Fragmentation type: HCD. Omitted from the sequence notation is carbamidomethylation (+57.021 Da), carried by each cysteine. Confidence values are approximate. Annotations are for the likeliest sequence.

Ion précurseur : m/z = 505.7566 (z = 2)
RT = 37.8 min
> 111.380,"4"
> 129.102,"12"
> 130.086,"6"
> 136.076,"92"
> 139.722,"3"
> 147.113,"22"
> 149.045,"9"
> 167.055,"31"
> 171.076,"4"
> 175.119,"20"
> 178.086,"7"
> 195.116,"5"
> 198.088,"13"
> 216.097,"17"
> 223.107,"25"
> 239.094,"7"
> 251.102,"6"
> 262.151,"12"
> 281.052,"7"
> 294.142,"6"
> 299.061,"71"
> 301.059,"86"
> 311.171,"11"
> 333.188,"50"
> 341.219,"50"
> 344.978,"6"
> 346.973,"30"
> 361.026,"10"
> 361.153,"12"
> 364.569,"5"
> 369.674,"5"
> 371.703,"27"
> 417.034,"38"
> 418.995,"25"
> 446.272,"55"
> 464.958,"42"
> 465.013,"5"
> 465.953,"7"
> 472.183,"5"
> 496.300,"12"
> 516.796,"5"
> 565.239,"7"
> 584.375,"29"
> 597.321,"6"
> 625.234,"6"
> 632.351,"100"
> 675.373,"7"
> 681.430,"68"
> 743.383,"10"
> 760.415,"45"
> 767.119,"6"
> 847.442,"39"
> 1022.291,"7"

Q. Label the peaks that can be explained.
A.
| m/z | ion |
|---|---|
| 175.12 | y1 |
| 262.15 | y2 |
| 333.19 | y3 |
| 446.27 | y4 |
| 632.35 | y5 |
| 760.42 | y6 |
| 847.44 | y7 |
| 251.10 | b2 |
| 565.24 | b4 |
| 743.38 | y6-NH3 |
| 371.70 | y6-H2O^2+ |
| 361.15 | b3-H2O |
| 223.11 | a2 |
| 198.09 | SQ-H2O internal |
| 216.10 | SQ internal |
| 136.08 | imm. Y |

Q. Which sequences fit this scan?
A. YSQWLASR
Probability correct: 99%
Other contenders: none